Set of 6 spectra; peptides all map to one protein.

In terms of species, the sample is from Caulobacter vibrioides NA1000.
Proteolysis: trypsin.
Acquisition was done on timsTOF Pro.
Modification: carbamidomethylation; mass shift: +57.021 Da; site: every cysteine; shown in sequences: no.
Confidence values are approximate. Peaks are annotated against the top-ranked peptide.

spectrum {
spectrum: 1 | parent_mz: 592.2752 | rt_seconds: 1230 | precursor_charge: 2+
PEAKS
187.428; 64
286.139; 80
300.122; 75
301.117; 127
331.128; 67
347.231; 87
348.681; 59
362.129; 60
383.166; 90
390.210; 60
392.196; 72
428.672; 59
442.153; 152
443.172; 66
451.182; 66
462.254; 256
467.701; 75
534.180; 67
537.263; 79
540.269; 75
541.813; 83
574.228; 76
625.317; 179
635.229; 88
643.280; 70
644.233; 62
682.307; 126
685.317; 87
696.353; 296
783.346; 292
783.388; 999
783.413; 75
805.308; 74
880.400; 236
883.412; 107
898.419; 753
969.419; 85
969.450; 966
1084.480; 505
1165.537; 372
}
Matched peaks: 347.231 [y3+], 462.254 [y4+], 625.317 [y5+], 696.353 [y6+], 348.681 [y6++], 783.388 [y7+], 392.196 [y7++], 898.419 [y8+], 969.450 [y9+], 1084.480 [y10+], 286.139 [b3+], 880.400 [y8-H2O+], 451.182 [internal-AYDT]
Peptide candidates:
1. VDADSAYDTVK | firm, 99%

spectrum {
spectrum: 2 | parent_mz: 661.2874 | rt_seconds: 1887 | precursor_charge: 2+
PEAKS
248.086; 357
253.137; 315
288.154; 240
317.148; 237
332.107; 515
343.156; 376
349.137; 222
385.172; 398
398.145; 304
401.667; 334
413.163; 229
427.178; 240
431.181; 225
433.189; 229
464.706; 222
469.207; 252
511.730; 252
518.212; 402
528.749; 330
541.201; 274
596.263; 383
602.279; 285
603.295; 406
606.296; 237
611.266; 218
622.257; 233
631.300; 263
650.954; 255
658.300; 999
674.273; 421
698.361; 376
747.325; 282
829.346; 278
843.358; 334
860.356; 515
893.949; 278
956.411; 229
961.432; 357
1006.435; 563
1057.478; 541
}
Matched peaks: 248.086 [y2+], 349.137 [y3+], 1006.435 [y9+], 431.181 [b4+], 518.212 [b5+], 631.300 [b6+], 860.356 [b8+], 332.107 [y3-NH3+], 674.273 [y6-NH3+], 413.163 [b4-H2O+], 956.411 [b9-NH3+], 1057.478 [b10-NH3+], 288.154 [a3+]
Peptide candidates:
1. SDIDSLDNITND | firm, 99%

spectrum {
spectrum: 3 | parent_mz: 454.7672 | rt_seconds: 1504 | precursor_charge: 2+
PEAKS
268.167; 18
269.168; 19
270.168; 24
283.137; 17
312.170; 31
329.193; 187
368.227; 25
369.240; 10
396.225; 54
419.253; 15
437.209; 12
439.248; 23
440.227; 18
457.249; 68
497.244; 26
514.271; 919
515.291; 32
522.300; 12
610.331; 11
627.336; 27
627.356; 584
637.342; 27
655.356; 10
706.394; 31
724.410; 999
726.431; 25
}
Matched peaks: 329.193 [y3+], 457.249 [y4+], 514.271 [y5+], 627.356 [y6+], 724.410 [y7+], 419.253 [y8++], 312.170 [y3-NH3+], 440.227 [y4-NH3+], 497.244 [y5-NH3+], 610.331 [y6-NH3+], 268.167 [internal-PLG], 396.225 [internal-PLGQ]
Peptide candidates:
1. ALPLGQPGR | firm, 99%

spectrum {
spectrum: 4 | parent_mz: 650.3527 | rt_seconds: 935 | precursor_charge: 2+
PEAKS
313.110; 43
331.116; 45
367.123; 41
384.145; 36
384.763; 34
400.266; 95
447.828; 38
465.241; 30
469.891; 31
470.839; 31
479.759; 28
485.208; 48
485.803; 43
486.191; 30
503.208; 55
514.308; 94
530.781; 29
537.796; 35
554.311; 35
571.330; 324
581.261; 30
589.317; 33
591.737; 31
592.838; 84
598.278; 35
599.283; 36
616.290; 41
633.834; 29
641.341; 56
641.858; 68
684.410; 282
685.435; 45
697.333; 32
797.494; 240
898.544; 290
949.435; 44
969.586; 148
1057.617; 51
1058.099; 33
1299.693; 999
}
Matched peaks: 400.266 [y3+], 514.308 [y4+], 571.330 [y5+], 684.410 [y6+], 797.494 [y7+], 898.544 [y8+], 969.586 [y9+], 592.838 [y11++], 503.208 [b5+], 616.290 [b6+], 554.311 [y5-NH3+], 313.110 [b3-H2O+], 384.145 [b4-H2O+], 598.278 [b6-H2O+], 641.341 [precursor-H2O++], 1299.693 [precursor+]
Peptide candidates:
1. DQSATLIGNKPR | firm, 99%

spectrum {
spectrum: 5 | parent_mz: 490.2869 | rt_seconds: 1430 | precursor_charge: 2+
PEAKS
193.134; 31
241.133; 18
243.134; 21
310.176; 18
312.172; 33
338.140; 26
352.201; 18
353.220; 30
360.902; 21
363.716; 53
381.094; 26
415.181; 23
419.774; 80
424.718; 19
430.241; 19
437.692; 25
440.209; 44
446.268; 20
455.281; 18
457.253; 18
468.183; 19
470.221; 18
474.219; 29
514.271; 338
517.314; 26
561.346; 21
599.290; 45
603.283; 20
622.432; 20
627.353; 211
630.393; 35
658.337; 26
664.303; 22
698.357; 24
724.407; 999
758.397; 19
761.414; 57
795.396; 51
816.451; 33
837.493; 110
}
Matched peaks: 457.253 [y4+], 514.271 [y5+], 627.353 [y6+], 724.407 [y7+], 837.493 [y8+], 353.220 [b4+], 312.172 [y3-NH3+]
Peptide candidates:
1. AALPLGQPGR | firm, 99%

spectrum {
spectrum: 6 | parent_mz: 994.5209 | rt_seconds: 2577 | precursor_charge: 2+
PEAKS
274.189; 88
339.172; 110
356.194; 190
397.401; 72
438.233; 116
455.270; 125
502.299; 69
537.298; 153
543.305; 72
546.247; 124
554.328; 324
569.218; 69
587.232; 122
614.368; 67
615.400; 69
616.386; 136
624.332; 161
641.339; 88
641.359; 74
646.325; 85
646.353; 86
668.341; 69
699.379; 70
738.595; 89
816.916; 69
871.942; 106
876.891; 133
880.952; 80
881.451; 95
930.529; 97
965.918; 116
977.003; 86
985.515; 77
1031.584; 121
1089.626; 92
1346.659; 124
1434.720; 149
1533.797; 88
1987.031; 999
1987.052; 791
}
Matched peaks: 274.189 [y2+], 502.299 [y4+], 930.529 [y8+], 1031.584 [y9+], 1434.720 [y14+], 1533.797 [y15+], 816.916 [y16++], 880.952 [y17++], 356.194 [b3+], 455.270 [b4+], 554.328 [b5+], 641.359 [b6+], 871.942 [y17-H2O++], 339.172 [b3-NH3+], 438.233 [b4-NH3+], 537.298 [b5-NH3+], 624.332 [b6-NH3+], 985.515 [precursor-H2O++], 881.451 [y17++ M+1]
Peptide candidates:
1. NIQVVSGSDGTTDVLN[Deamidated]IVR | good, 95%

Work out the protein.
TonB-dependent receptor (CCNA_03248, A0A0H3CB68).

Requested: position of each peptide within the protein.
SDIDSLDNITND (411-422), AALPLGQPGR (568-577), ALPLGQPGR (569-577), VDADSAYDTVK (630-640), NIQVVSGSDGTTDVLNIVR (668-686), DQSATLIGNKPR (721-732).

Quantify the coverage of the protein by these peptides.
Covered residues: 64/837 (8%).